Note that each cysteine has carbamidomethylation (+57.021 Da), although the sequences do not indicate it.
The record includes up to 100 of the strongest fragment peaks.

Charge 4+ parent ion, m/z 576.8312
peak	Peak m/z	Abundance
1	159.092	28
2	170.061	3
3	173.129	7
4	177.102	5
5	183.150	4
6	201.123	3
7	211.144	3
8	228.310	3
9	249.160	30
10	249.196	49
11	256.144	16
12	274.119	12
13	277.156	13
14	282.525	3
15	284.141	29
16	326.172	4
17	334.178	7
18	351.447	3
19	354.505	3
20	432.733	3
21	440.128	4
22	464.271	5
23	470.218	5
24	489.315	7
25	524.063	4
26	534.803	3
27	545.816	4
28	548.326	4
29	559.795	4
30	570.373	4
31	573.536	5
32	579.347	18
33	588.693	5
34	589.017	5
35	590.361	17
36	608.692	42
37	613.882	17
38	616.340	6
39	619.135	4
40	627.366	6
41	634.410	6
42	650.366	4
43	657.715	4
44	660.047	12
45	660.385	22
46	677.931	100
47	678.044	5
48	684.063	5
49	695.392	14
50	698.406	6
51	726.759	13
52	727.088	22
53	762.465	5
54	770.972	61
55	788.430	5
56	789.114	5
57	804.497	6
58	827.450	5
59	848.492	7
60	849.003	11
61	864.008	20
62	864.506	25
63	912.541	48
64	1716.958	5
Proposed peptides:
* IYGFPWWPARILTITVSRK (secure)
Modifications: none
Theoretical neutral mass: 2303.2943 Da
Error: +0.6 ppm
Bonds covered: 9 of 18
Precursor neutral mass: 2303.296 Da
Residues the ladder does not order: I1-Y2, P8-L12, T13-I14, V16-K19
Fragment ions: 677.93 y12++, 770.97 y13++, 912.54 y15++, 608.69 y15+++, 249.16 a2, 284.14 internal PW, 159.09 imm. W, 864.51 y14++ isotope, 864.01 y14++, 590.36 y5, 256.14 internal PW-CO, 277.16 b2, 334.18 b3, 173.13 internal TV-CO, 489.32 y4, 804.50 y7, 470.22 internal PWW, 762.47 y13-NH3++, 657.72 y16+++, 201.12 internal TV

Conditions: Taxonomy: Homo sapiens. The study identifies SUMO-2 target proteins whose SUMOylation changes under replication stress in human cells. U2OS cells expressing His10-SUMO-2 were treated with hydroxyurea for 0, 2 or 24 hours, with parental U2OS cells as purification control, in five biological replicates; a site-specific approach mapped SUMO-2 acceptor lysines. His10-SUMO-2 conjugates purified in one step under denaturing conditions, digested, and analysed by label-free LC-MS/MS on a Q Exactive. The sample: strain: U2OS; treatment: untreated; time: 0 h; extract: His10-SUMO-2 conjugate purification (denaturing). For digestion, trypsin was used. The technique used to fragment the peptides was HCD.